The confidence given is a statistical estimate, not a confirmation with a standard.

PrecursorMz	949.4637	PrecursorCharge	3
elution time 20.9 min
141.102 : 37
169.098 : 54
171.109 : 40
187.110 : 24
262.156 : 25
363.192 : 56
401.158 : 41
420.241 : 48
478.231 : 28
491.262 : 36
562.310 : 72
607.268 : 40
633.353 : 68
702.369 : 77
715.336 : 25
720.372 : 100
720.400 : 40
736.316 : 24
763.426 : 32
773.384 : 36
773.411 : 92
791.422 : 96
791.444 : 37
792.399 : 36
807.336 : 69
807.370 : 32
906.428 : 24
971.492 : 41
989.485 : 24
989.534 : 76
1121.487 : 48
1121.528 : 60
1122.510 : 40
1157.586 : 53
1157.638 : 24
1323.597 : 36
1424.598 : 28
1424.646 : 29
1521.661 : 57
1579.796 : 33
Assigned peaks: {"y3": 363.192, "y4": 478.231, "y5": 607.268, "y6": 736.316, "y7": 807.336, "y8": 906.428, "y10": 1121.487, "y13": 1424.598, "y14": 1521.661, "b1": 420.241, "b3": 562.310, "b4": 633.353, "b5": 720.372, "b6": 791.422, "b8": 989.534, "b5-H2O": 702.369, "b6-H2O": 773.411, "b8-H2O": 971.492, "a6": 763.426, "internal AP-CO": 141.102, "internal AP": 169.098}
Sequence: [iTRAQ8plex]-DAAASAPTPAPAPTSDSQVAEEDTSR
Chance of being right: 99%
Alternative assignments: none close
Modified residues: an iTRAQ 8-plex tag on the N-terminus
Molecular formula: C110[13C]7H188N33[15N]O48
Calculated mass: 2845.3520 Da
Bond coverage: 15 of 25
Protein: Sulfhydryl oxidase (GFER, A0ABI7W9Q8)
Stretches of unproven order: P7-T8, P9-A12, T14-D16, S17-Q18, T24-R26

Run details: Source organism: Felis catus. The digest was prepared with trypsin. The instrument used was TripleTOF 5600.